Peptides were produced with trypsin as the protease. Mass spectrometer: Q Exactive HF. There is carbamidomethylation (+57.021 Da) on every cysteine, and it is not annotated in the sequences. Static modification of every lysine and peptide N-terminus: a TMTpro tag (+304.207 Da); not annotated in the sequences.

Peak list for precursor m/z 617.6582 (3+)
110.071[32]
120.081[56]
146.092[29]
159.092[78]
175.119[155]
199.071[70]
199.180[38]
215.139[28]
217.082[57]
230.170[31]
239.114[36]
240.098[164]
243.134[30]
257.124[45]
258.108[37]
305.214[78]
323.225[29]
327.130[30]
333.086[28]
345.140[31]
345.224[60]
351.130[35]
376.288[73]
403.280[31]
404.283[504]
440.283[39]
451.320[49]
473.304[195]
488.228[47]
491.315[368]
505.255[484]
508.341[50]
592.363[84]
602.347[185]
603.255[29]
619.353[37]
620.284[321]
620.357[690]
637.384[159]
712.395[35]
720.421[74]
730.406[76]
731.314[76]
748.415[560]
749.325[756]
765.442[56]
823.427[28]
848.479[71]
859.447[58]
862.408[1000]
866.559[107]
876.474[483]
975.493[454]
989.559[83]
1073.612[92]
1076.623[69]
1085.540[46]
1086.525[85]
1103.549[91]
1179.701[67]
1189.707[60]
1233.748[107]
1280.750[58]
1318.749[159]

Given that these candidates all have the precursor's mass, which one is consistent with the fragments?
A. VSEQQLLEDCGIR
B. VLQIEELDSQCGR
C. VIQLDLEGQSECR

A - VSEQQLLEDCGIR. Matching the b and y ions to the spectrum gives 14 for A, 2 for B and 2 for C.

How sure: 99%
Explained peaks: 175.119: y1+, 199.071: internal-SE-H2O, 215.139: internal-LE-CO, 217.082: internal-SE, 240.098: internal-EQ-H2O, 243.134: internal-LE, 257.124: internal-QQ, 258.108: internal-EQ, 305.214: intact tag, 327.130: internal-SEQ-H2O, 333.086: internal-DCG, 345.140: internal-SEQ, 345.224: y3+, 376.288: a1+, 404.283: b1+, 473.304: b2-H2O+, 488.228: y4-NH3+, 491.315: b2+, 505.255: y4+, 592.363: a3+, 602.347: b3-H2O+, 603.255: y5-NH3+, 620.284: y5+, 620.357: b3+, 720.421: a4+, 730.406: b4-H2O+, 731.314: y6-H2O+, 748.415: b4+, 749.325: y6+, 848.479: a5+, 859.447: b5-NH3+, 862.408: y7+, 876.474: b5+, 975.493: y8+, 989.559: b6+, 1085.540: y9-H2O+, 1086.525: y9-NH3+, 1103.549: y9+